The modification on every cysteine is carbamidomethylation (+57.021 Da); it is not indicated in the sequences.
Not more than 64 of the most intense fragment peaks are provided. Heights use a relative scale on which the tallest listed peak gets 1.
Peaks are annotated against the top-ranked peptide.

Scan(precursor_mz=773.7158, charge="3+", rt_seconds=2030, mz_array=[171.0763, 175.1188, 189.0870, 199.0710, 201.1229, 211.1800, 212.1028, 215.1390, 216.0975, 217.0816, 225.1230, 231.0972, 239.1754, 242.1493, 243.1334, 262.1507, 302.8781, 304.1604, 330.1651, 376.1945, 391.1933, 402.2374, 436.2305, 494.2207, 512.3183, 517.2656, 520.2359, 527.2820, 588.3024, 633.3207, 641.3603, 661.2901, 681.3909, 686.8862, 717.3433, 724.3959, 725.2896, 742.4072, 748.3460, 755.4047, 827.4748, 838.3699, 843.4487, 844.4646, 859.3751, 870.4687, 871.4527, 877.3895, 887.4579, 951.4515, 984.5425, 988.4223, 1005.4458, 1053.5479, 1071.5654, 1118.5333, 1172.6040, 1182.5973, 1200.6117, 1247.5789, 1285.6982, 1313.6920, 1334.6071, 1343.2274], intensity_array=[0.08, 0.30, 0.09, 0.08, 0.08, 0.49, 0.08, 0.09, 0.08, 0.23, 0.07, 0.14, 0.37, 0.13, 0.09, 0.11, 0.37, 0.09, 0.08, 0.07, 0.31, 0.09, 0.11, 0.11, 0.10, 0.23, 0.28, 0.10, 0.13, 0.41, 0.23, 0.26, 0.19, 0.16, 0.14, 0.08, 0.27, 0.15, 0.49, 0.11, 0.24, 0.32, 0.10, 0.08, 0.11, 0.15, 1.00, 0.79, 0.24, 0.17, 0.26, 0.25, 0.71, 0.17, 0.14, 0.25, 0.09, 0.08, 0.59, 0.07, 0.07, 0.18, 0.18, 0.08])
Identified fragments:
m/z 175.12: y1
m/z 304.16: y2
m/z 391.19: y3
m/z 520.24: y4
m/z 633.32: y5
m/z 748.35: y6
m/z 877.39: y7
m/z 1005.45: y8
m/z 1118.53: y9
m/z 1247.58: y10
m/z 1334.61: y11
m/z 512.32: b4
m/z 641.36: b5
m/z 742.41: b6
m/z 871.45: b7
m/z 436.23: b7^2
m/z 984.54: b8
m/z 1071.57: b9
m/z 1200.61: b10
m/z 1313.69: b11
m/z 859.38: y7-H2O
m/z 988.42: y8-NH3
m/z 494.22: y8-H2O^2
m/z 951.45: y16-H2O^2
m/z 724.40: b6-H2O
m/z 1053.55: b9-H2O
m/z 527.28: b9-H2O^2
m/z 1182.60: b10-H2O
m/z 1285.70: a11
m/z 189.09: SE-CO internal
m/z 199.07: SE-H2O internal
m/z 201.12: IS internal
m/z 215.14: EL-CO internal
m/z 217.08: SE internal
m/z 225.12: EL-H2O internal
m/z 231.10: ET internal
m/z 242.15: LQ internal
m/z 243.13: EL internal
m/z 330.17: Q[Deamidated]IS internal
Match: IRELETQ[Deamidated]ISELQEDLESER via the M+1 peak
Estimated confidence: probable
Calculated monoisotopic mass: 2317.1285 Da
Bonds covered: 15 of 18
Protein's organism: Mus musculus
Order not shown by the fragments: I1-L4

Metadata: The sample was sourced from Mus musculus. Experimental condition: treatment: IgG control pull-down. Protease for the digest: trypsin. Mass spectrometer: Q Exactive. Fragmentation method: HCD.